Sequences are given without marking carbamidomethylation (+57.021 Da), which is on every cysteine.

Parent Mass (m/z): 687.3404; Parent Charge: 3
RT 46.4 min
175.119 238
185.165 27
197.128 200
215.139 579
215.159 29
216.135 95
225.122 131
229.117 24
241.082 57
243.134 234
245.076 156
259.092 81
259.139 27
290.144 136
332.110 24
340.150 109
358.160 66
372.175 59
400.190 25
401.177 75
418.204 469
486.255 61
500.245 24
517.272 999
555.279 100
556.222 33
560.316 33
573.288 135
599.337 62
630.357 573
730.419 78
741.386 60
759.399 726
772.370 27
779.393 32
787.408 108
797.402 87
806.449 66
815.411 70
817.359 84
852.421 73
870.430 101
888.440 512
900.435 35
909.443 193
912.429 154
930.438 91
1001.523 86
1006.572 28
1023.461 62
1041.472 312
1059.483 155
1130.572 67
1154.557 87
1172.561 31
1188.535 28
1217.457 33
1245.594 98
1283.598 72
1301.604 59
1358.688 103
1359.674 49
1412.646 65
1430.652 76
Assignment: ELDESKLDELEEIVQDR (prob. 99%)
Modified residues: none | Formula: C86H142N22O36 | Calculated monoisotopic mass: 2058.9957 Da | Precursor error: +1.8 ppm | Matched intensity: 87% | Backbone bonds with an ion: 14 of 16 | Protein match: Nucleolar protein 56 (NEZAVI_LOCUS13215, A0A9P0HMM5) | Location: 195-211 | Protein's organism: Nezara viridula
Labelled peaks: 175.119 y1; 215.139 a2; 216.135 int(SK); 225.122 b2-H2O; 229.117 int(LD); 241.082 int(EE-H2O); 243.134 b2; 245.076 int(DE); 259.092 int(EE); 259.139 y4++; 290.144 y2; 332.110 int(DES); 340.150 b3-H2O; 358.160 b3; 372.175 int(ELE); 400.190 y3-H2O; 401.177 y3-NH3; 418.204 y3; 486.255 int(KLDE); 500.245 y4-NH3; 517.272 y4; 556.222 b5-H2O; 630.357 y5; 741.386 y6-H2O; 759.399 y6; 772.370 b13++; 787.408 y13++; 797.402 b7-H2O; 815.411 b7; 870.430 y7-H2O; 888.440 y7; 900.435 y15-H2O++; 909.443 y15++; 912.429 b8-H2O; 930.438 b8; 1001.523 y8; 1041.472 b9-H2O; 1059.483 b9; 1130.572 y9; 1154.557 b10-H2O; 1172.561 b10; 1245.594 y10; 1283.598 b11-H2O; 1301.604 b11; 1358.688 y11; 1412.646 b12-H2O; 1430.652 b12

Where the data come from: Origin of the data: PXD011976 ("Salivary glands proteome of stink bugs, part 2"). The specimen is from Nezara viridula. Conditions of this sample: material: salivary glands; sex and stage: mature female; extract: soluble protein extract, trypsin digest. Cleaved with trypsin. Instrument | Q Exactive Plus.